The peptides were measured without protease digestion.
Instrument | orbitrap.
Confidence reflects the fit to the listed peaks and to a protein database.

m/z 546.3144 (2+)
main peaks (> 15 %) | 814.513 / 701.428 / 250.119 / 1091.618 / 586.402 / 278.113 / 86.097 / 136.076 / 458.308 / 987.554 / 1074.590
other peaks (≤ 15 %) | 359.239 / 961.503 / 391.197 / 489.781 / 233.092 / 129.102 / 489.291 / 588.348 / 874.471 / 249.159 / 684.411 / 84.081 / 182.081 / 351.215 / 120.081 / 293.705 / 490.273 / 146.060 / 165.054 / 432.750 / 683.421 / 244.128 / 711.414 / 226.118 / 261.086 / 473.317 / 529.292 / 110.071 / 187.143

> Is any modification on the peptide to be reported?
None.

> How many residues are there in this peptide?
Number of residues: 9.

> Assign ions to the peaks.
y3 (359.24), y4 (458.31), y5 (586.40), y5 2+ (293.71), y6 (701.43), y6 2+ (351.22), y7 (814.51), y8 2+ (489.29), b2 (278.11), b3 (391.20), y6-H2O (683.42), b2-NH3 (261.09), a2 (250.12), p (1091.62), internal-DK (244.13), imm K-NH3 (84.08), imm L/I (86.10), imm Y (136.08)

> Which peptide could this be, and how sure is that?
NYLDKVRAL (confident, 99%)

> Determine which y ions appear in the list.
y3, y4, y5, y6, y7 and y8.